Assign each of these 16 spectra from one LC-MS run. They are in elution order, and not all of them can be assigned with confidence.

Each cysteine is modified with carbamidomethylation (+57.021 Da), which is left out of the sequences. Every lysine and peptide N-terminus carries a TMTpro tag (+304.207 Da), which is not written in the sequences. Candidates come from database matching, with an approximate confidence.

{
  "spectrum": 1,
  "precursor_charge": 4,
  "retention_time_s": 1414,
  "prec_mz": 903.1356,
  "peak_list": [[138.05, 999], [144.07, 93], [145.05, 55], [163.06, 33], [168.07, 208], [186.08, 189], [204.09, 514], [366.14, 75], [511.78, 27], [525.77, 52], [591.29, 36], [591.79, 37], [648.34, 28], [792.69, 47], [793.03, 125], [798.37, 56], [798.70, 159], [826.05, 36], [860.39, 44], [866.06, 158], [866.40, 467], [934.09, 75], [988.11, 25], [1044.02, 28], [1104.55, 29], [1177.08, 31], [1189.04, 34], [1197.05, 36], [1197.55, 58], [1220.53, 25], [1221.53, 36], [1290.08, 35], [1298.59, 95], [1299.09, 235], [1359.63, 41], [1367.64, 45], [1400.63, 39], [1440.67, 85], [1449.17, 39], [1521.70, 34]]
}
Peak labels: none
Match: no reliable match

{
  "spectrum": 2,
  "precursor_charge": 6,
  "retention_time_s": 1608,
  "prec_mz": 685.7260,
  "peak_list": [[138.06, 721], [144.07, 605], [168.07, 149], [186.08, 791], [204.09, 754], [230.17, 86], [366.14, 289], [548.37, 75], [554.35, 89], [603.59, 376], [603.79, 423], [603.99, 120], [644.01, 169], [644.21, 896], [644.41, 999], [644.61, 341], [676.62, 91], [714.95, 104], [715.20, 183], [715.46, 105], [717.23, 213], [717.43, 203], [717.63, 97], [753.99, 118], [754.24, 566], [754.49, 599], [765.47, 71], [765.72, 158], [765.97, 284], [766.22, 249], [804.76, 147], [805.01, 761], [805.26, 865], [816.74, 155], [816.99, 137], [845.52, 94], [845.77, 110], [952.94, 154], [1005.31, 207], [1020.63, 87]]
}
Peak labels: none
Match: not identified

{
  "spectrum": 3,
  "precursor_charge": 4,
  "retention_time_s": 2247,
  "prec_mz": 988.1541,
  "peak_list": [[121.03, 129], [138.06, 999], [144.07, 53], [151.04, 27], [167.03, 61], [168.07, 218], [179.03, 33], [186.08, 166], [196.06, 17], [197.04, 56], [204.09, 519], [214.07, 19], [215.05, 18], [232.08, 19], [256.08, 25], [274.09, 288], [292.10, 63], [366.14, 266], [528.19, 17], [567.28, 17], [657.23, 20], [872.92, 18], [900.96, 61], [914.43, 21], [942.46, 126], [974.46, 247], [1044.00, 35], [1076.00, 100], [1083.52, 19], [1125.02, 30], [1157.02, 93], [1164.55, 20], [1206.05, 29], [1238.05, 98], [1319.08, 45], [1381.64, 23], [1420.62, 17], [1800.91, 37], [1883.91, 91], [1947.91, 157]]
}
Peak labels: none
Match: unknown

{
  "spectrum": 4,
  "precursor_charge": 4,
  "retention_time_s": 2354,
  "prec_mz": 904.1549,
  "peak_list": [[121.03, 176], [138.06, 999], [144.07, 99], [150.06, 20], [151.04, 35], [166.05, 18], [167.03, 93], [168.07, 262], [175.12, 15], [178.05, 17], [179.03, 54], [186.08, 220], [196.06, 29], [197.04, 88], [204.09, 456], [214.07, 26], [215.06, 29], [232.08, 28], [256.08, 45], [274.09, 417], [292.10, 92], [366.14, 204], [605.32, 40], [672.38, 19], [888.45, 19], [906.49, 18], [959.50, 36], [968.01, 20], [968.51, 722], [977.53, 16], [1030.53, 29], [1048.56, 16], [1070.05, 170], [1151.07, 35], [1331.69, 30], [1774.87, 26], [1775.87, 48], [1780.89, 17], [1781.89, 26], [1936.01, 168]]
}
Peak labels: 175.12 = y1 +R | 672.38 = y6 | 888.45 = y8 +SE | 959.50 = y9 +A | 1030.53 = y10 +A | 1331.69 = y13 +STI | 605.32 = b3 +GQD | 906.49 = b6 +STI | 977.53 = b7 +A | 1048.56 = b8 +A | 138.06 = ox HexNAc fragment | 144.07 = ox HexNAc fragment | 168.07 = ox HexNAc-2H2O | 186.08 = ox HexNAc-H2O | 204.09 = ox HexNAc | 274.09 = ox NeuAc-H2O | 292.10 = ox NeuAc | 366.14 = ox HexHexNAc | 968.51 = Y0²⁺ | 1070.05 = Y1²⁺ | 1936.01 = Y0
Match: GQDSTIAASEQQVAAR with O-linked sugar of composition HexNAc3Hex3NeuAc2 (+1677.587 Da) (unlocalised) (prob. 0.90)

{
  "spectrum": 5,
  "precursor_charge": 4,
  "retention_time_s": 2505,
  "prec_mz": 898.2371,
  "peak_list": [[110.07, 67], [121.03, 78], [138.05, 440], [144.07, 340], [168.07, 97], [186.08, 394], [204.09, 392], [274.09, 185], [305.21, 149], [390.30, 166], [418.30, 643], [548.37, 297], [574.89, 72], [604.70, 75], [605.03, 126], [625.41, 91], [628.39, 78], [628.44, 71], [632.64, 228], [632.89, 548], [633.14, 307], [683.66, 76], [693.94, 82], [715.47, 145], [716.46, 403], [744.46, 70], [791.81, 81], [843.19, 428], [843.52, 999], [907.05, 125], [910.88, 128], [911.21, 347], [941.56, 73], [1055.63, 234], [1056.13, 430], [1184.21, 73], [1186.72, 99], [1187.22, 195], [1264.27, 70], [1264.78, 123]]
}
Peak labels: 548.37 = y2 +PK | 716.46 = y4 +PA | 574.89 = y5²⁺ +K | 625.41 = y6²⁺ +T | 693.94 = y7²⁺ +H | 744.46 = y8²⁺ +T | 907.05 = y11²⁺ +PEV | 605.03 = y11³⁺ | 1055.63 = y14²⁺ +PLS | 418.30 = b1 +I | 628.44 = b3 +PL | 715.47 = b4 +S | 941.56 = b6 +PE | 604.70 = b11³⁺ | 390.30 = a1 | 138.05 = ox HexNAc fragment | 144.07 = ox HexNAc fragment | 168.07 = ox HexNAc-2H2O | 186.08 = ox HexNAc-H2O | 204.09 = ox HexNAc | 274.09 = ox NeuAc-H2O | 632.64 = Y0⁴⁺ | 843.19 = Y0³⁺ | 910.88 = Y1³⁺ | 1264.27 = Y0²⁺ | 110.07 = Imm-H | 305.21 = tag ion | 632.89 = Y0⁴⁺ M+1 | 633.14 = Y0⁴⁺ M+2 | 843.52 = Y0³⁺ M+1 | 911.21 = Y1³⁺ M+1 | 1056.13 = y14²⁺ M+1 | 1264.78 = Y0²⁺ M+1
Match: IPLSPEVTHTKPAPK plus O-linked sugar of composition HexNAc3Hex1NeuAc1 (+1062.386 Da), site not determined (prob. 0.90)

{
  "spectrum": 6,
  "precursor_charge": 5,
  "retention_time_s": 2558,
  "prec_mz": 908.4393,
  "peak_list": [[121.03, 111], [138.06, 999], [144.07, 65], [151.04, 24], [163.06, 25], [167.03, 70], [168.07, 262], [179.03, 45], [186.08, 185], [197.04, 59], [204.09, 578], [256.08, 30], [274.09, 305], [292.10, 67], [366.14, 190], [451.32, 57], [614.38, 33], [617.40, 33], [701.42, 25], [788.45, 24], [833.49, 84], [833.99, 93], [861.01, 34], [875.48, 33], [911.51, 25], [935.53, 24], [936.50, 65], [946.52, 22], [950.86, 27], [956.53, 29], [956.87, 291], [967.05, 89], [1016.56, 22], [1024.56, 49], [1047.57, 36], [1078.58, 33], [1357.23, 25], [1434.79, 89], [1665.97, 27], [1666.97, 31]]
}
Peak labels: 451.32 = y1 +K | 614.38 = y2 +Y | 701.42 = y3 +S | 788.45 = y4 +S | 875.48 = y5 +S | 946.52 = y6 +A | 1047.57 = y7 +T | 861.01 = y10²⁺ +KQI | 967.05 = y12²⁺ +PD | 138.06 = ox HexNAc fragment | 144.07 = ox HexNAc fragment | 168.07 = ox HexNAc-2H2O | 186.08 = ox HexNAc-H2O | 204.09 = ox HexNAc | 274.09 = ox NeuAc-H2O | 292.10 = ox NeuAc | 366.14 = ox HexHexNAc | 956.87 = Y1³⁺ | 1024.56 = Y2³⁺ | 1078.58 = Y3³⁺ | 1434.79 = Y1²⁺
Match: N(HexNAc3Hex6NeuAc1)NSIPDKQITASSSYK (prob. 0.90)
Chemical formula: C169[13C]21H312N28[15N]6O90
Mass error: +4.2 ppm
Explained intensity: 80%
Cleavages seen: 9 of 15

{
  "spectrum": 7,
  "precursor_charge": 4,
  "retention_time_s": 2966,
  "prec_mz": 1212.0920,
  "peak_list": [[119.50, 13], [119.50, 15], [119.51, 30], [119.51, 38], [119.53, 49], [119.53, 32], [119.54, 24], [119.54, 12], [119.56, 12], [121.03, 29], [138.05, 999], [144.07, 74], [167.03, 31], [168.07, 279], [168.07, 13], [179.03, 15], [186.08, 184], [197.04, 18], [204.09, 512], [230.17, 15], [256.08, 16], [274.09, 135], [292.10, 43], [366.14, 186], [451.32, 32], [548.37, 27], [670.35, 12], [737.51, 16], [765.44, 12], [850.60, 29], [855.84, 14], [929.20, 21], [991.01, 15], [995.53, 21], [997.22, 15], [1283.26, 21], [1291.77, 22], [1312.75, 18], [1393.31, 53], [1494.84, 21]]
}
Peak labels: 451.32 = y1 +K | 765.44 = y4 +ANE | 995.53 = y6 +TE | 737.51 = b1 +K | 850.60 = b2 +I | 138.05 = ox HexNAc fragment | 144.07 = ox HexNAc fragment | 168.07 = ox HexNAc-2H2O | 186.08 = ox HexNAc-H2O | 204.09 = ox HexNAc | 274.09 = ox NeuAc-H2O | 292.10 = ox NeuAc | 366.14 = ox HexHexNAc | 929.20 = Y1³⁺ | 1291.77 = Y0²⁺ | 1393.31 = Y1²⁺ | 1494.84 = Y2²⁺
Match: KIPAINQTITEANEK with an N-glycan of about 2263 Da, composition not settled (prob. 0.90)

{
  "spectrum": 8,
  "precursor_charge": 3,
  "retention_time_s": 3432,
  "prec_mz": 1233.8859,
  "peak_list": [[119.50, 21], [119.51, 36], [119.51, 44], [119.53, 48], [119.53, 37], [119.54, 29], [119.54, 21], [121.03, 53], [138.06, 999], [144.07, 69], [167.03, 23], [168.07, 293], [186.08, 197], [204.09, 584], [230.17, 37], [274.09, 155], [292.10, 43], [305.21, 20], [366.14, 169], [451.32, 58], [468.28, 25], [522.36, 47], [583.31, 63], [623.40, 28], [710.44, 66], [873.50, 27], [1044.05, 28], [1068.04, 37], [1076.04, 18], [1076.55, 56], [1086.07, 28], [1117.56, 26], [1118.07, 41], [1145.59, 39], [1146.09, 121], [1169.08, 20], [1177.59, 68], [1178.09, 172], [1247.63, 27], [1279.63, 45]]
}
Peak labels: 451.32 = y1 +K | 522.36 = y2 +A | 623.40 = y3 +T | 710.44 = y4 +S | 873.50 = y5 +Y | 468.28 = b1 +Y | 583.31 = b2 +D | 138.06 = ox HexNAc fragment | 144.07 = ox HexNAc fragment | 168.07 = ox HexNAc-2H2O | 186.08 = ox HexNAc-H2O | 204.09 = ox HexNAc | 274.09 = ox NeuAc-H2O | 292.10 = ox NeuAc | 366.14 = ox HexHexNAc | 1076.04 = Y0²⁺ | 1177.59 = Y1²⁺ | 305.21 = tag ion | 1178.09 = Y1²⁺ M+1
Match: YDFN(HexNAc3Hex4NeuAc1)SSM(ox)LYSTAK (prob. 0.90)
Chemical formula: C143[13C]14H245N21[15N]4O73S
Mass error: +1.6 ppm
Explained intensity: 79%
Cleavages seen: 7 of 12

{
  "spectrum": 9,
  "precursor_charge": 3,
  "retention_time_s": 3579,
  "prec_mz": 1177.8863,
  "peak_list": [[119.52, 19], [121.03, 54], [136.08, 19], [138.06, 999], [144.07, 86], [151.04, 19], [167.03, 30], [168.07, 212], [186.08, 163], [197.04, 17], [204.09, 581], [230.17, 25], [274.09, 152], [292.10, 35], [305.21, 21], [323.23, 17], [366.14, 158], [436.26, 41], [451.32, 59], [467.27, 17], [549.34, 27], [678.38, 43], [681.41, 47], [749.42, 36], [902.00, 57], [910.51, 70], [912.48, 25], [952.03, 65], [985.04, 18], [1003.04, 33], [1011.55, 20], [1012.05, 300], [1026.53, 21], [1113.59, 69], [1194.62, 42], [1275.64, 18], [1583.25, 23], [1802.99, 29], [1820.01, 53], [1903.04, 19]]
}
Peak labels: 451.32 = y1 +K | 681.41 = y3 +TE | 436.26 = b1 +M | 549.34 = b2 +L | 678.38 = b3 +E | 749.42 = b4 +A | 912.48 = b5 +Y | 1026.53 = b6 +N | 138.06 = ox HexNAc fragment | 144.07 = ox HexNAc fragment | 168.07 = ox HexNAc-2H2O | 186.08 = ox HexNAc-H2O | 204.09 = ox HexNAc | 366.14 = ox HexHexNAc | 910.51 = Y0²⁺ | 1012.05 = Y1²⁺ | 1113.59 = Y2²⁺ | 1194.62 = Y3²⁺ | 1275.64 = Y4²⁺ | 1820.01 = Y0 | 136.08 = Imm-Y | 305.21 = tag ion
Match: MLEAYNLTEK, glycosylated (about 1712 Da of glycan, composition uncertain) (prob. 0.90)

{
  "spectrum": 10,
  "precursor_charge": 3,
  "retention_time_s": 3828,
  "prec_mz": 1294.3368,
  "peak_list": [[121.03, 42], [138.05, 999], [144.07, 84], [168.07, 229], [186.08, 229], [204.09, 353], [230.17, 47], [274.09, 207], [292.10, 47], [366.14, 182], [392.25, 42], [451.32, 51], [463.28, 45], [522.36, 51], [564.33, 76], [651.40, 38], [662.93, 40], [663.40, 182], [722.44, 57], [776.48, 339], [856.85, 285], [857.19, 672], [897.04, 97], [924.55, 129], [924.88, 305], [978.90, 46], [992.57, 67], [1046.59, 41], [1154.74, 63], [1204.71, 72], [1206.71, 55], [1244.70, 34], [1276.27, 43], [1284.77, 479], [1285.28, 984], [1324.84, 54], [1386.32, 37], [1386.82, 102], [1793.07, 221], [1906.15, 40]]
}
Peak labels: 451.32 = y1 +K | 522.36 = y2 +A | 651.40 = y3 +E | 722.44 = y4 +A | 1154.74 = y5 +K | 1324.84 = y7 +GI | 662.93 = y7²⁺ | 1793.07 = y11 | 897.04 = y11²⁺ | 1906.15 = y12 +I | 392.25 = b1 +S | 463.28 = b2 +A | 564.33 = b3 +T | 663.40 = b4 +V | 776.48 = b5 +I | 1244.70 = b9 | 138.05 = ox HexNAc fragment | 144.07 = ox HexNAc fragment | 168.07 = ox HexNAc-2H2O | 186.08 = ox HexNAc-H2O | 204.09 = ox HexNAc | 274.09 = ox NeuAc-H2O | 292.10 = ox NeuAc | 366.14 = ox HexHexNAc | 856.85 = Y0³⁺ | 924.55 = Y1³⁺ | 1284.77 = Y0²⁺ | 1386.32 = Y1²⁺ | 857.19 = Y0³⁺ M+1 | 924.88 = Y1³⁺ M+1 | 1285.28 = Y0²⁺ M+1 | 1386.82 = Y1²⁺ M+1
Match: SATVIPEIEGIKAEAK plus O-linked sugar of composition HexNAc2Hex2NeuAc2 (+1312.455 Da), site not determined (prob. 0.90)

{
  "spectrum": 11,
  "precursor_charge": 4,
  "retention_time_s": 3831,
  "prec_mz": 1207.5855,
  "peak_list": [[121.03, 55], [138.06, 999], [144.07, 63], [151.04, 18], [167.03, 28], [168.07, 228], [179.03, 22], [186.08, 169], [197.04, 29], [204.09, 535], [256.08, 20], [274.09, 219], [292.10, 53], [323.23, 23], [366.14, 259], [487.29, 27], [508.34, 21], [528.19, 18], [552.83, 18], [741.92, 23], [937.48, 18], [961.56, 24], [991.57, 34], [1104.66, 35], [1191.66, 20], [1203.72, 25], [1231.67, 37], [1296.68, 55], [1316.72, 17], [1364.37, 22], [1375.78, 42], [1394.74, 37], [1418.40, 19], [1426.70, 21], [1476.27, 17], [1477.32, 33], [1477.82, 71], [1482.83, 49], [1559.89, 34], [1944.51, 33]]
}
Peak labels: none
Match: not identified

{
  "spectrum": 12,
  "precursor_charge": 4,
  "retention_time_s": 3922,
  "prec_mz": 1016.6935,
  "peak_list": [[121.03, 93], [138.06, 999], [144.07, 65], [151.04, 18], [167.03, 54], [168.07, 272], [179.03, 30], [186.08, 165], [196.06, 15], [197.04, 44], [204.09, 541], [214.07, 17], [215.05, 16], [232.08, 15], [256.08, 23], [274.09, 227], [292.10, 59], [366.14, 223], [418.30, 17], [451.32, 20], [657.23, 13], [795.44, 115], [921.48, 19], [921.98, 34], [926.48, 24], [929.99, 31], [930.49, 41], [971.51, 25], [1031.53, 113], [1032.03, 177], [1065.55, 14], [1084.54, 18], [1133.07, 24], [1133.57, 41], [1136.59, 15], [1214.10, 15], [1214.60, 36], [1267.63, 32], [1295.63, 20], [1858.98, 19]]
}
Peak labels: 451.32 = y1 +K | 795.44 = y4 +PSC | 926.48 = y5 +M | 1084.54 = y7 +SA | 418.30 = b1 +L | 138.06 = ox HexNAc fragment | 144.07 = ox HexNAc fragment | 168.07 = ox HexNAc-2H2O | 186.08 = ox HexNAc-H2O | 204.09 = ox HexNAc | 274.09 = ox NeuAc-H2O | 292.10 = ox NeuAc | 366.14 = ox HexHexNAc | 657.23 = ox HexHexNAcNeuAc | 929.99 = Y0²⁺ | 1031.53 = Y1²⁺ | 1133.07 = Y2²⁺ | 1214.10 = Y3²⁺ | 1858.98 = Y0 | 930.49 = Y0²⁺ M+1 | 1032.03 = Y1²⁺ M+1 | 1133.57 = Y2²⁺ M+1 | 1214.60 = Y3²⁺ M+1
Match: LGN(HexNAc4Hex5NeuAc2)WSAMPSCK (prob. 0.90)
Chemical formula: C153[13C]14H269N23[15N]4O83S2
Mass error: -0.1 ppm
Explained intensity: 87%
Cleavages seen: 5 of 10

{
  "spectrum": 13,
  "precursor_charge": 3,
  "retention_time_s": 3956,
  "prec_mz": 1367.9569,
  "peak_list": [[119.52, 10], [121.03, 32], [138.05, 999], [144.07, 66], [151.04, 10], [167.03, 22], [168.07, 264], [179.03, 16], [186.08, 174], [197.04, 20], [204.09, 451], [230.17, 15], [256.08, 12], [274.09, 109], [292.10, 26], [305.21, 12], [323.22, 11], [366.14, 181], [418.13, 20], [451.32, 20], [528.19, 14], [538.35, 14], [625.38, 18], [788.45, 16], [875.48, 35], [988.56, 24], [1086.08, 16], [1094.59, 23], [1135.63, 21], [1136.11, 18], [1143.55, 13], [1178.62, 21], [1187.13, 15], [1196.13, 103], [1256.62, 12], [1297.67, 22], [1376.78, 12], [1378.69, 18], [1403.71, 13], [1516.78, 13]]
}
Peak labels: 451.32 = y1 +K | 538.35 = y2 +S | 625.38 = y3 +S | 788.45 = y4 +Y | 875.48 = y5 +S | 988.56 = y6 +L | 1135.63 = y7 +F | 1376.78 = y9 +QL | 138.05 = ox HexNAc fragment | 144.07 = ox HexNAc fragment | 168.07 = ox HexNAc-2H2O | 186.08 = ox HexNAc-H2O | 204.09 = ox HexNAc | 274.09 = ox NeuAc-H2O | 292.10 = ox NeuAc | 366.14 = ox HexHexNAc | 528.19 = ox Hex2HexNAc | 1094.59 = Y0²⁺ | 1196.13 = Y1²⁺ | 1297.67 = Y2²⁺ | 1378.69 = Y3²⁺ | 305.21 = tag ion
Match: N(HexNAc4Hex5NeuAc1)ETYQLFLSYSSK (prob. 0.90)
Chemical formula: C161[13C]14H275N23[15N]4O83
Mass error: +0.2 ppm
Explained intensity: 90%
Cleavages seen: 8 of 12

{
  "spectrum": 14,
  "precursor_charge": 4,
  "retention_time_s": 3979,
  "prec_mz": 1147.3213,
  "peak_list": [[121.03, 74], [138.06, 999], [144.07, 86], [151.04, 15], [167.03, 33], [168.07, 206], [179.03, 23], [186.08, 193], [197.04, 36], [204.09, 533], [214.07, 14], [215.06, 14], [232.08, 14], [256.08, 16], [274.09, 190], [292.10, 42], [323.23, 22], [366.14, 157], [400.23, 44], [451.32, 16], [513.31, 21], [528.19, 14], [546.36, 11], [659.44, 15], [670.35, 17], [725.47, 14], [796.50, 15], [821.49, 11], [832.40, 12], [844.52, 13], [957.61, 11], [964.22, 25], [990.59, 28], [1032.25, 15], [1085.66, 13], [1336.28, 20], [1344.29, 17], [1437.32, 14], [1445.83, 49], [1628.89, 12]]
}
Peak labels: 400.23 = y4 | 513.31 = y5 +L | 725.47 = y7 +LV | 796.50 = y8 +A | 990.59 = y10 +GH | 546.36 = b2 +QL | 659.44 = b3 +I | 844.52 = b5 +NA | 957.61 = b6 +L | 1085.66 = b7 +Q | 138.06 = ox HexNAc fragment | 144.07 = ox HexNAc fragment | 168.07 = ox HexNAc-2H2O | 186.08 = ox HexNAc-H2O | 204.09 = ox HexNAc | 366.14 = ox HexHexNAc | 528.19 = ox Hex2HexNAc | 964.22 = Y1³⁺ | 1344.29 = Y0²⁺ | 1445.83 = Y1²⁺
Match: QLINALQINNTAVGHALVLPAGR carrying about 1899 Da of N-glycan of unsettled composition (prob. 0.90)

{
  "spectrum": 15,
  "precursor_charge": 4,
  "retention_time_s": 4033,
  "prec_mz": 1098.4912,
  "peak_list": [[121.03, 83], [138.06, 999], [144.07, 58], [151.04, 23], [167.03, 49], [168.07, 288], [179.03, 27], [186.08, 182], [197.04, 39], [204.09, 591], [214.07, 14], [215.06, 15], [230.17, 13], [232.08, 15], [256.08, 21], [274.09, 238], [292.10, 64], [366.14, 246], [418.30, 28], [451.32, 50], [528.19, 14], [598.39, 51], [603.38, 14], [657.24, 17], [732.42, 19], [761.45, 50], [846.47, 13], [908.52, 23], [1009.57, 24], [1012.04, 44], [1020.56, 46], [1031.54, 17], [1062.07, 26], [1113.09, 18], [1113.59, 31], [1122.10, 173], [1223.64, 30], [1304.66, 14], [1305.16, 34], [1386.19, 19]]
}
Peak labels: 451.32 = y1 +K | 598.39 = y2 +F | 761.45 = y3 +Y | 908.52 = y4 +F | 1009.57 = y5 +T | 418.30 = b1 +L | 603.38 = b3 +NA | 732.42 = b4 +E | 846.47 = b5 +N | 1031.54 = b7 +NA | 138.06 = ox HexNAc fragment | 144.07 = ox HexNAc fragment | 168.07 = ox HexNAc-2H2O | 186.08 = ox HexNAc-H2O | 204.09 = ox HexNAc | 366.14 = ox HexHexNAc | 528.19 = ox Hex2HexNAc | 1020.56 = Y0²⁺ | 1122.10 = Y1²⁺ | 1223.64 = Y2²⁺ | 1304.66 = Y3²⁺ | 1305.16 = Y3²⁺ M+1
Match: LNAENNATFYFK carrying about 2351 Da of N-glycan of unsettled composition (prob. 0.90)

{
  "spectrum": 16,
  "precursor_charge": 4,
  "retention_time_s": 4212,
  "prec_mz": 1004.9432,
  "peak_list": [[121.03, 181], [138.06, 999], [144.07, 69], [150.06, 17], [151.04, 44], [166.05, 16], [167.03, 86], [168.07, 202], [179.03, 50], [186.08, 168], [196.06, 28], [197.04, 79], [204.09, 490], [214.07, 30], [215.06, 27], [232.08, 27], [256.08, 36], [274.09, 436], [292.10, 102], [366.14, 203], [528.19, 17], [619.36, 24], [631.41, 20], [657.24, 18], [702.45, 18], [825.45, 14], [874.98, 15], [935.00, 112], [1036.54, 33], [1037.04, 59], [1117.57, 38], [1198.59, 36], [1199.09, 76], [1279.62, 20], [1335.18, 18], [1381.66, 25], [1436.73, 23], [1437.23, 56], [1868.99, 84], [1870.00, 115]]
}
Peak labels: none
Match: unassigned

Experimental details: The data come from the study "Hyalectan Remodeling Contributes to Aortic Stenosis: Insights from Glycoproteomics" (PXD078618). The sample derives from Homo sapiens. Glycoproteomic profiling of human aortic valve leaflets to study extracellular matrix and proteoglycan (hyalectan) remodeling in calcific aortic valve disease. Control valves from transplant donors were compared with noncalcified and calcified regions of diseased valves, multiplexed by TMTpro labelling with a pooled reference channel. The sample: material: aortic valve leaflet; extract: guanidine HCl extract, glycopeptide enriched (HILIC-Z); multiplexed groups: control valve, noncalcified and calcified regions of diseased valve, pooled reference. Peptides were produced with trypsin as the protease. Tandem mass spectra were obtained on Orbitrap Ascend by means of HCD fragmentation.